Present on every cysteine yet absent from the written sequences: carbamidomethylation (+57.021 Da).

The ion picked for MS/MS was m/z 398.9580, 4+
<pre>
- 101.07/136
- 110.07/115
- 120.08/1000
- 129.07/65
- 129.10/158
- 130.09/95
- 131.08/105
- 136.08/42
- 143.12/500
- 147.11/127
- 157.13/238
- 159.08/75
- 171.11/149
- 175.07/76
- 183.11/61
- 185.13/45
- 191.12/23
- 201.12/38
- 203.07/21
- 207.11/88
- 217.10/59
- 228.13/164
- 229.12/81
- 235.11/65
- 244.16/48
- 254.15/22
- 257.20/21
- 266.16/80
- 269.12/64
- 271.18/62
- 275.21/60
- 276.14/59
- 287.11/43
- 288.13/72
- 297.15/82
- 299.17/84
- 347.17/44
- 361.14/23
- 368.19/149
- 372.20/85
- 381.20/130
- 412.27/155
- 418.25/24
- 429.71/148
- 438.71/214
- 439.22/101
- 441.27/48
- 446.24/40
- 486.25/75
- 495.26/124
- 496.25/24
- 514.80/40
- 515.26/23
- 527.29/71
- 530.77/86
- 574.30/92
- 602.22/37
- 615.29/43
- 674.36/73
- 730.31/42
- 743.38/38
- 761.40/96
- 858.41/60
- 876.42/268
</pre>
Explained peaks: 147.11 y1 +K | 275.21 y2 +K | 412.27 y3 +H | 527.29 y4 +D | 674.36 y5 +F | 761.40 y6 +S | 381.20 y6(2+) | 876.42 y7 +D | 438.71 y7(2+) | 495.26 y8(2+) +I | 530.77 y9(2+) +A | 574.30 y10(2+) +S | 171.11 b2 +AV | 228.13 b3 +G | 299.17 b4 +A | 446.24 b5 +F | 129.10 y1-18 | 130.09 y1-17 | 257.20 y2-18 | 743.38 y6-18 | 372.20 y6-18(2+) | 858.41 y7-18 | 429.71 y7-18(2+) | 486.25 y8-18(2+) | 515.26 b6-18 | 143.12 a2 | 271.18 a4 | 418.25 a5 | 101.07 int. GA-28 | 129.07 int. GA | 131.08 int. SA-28 | 157.13 int. AI-28 | 159.08 int. SA | 175.07 int. DS-28 | 185.13 int. AI | 201.12 int. ID-28 | 203.07 int. DS | 207.11 int. FS-28 | 217.10 int. FS-18 | 229.12 int. ID | 235.11 int. FS | 266.16 int. HK | 276.14 int. GAF | 110.07 immonium H | 120.08 immonium F
Proposed sequence: AVGAFSAIDSFDHKK 99%
Modifications: none
Elemental formula: C72H109N19O22
Theoretical neutral mass: 1591.7995 Da
Error: +2.2 ppm
Intensity explained: 85%
Measured neutral mass: 1591.803 Da
Order not fixed by the main ion series: A1-V2

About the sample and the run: Origin (species): Macaca mulatta. Pharmacoproteomics of rhesus macaque cerebrospinal fluid after a single oral dose of the BACE inhibitor MBI-4 or vehicle, to find in vivo BACE1 substrates. CSF was sampled before dosing and at 12 and 24 h after dosing, with three animals per dose level. Recorded for this sample: material: cerebrospinal fluid. Digest: trypsin. Fragmentation: HCD; instrument: Q Exactive.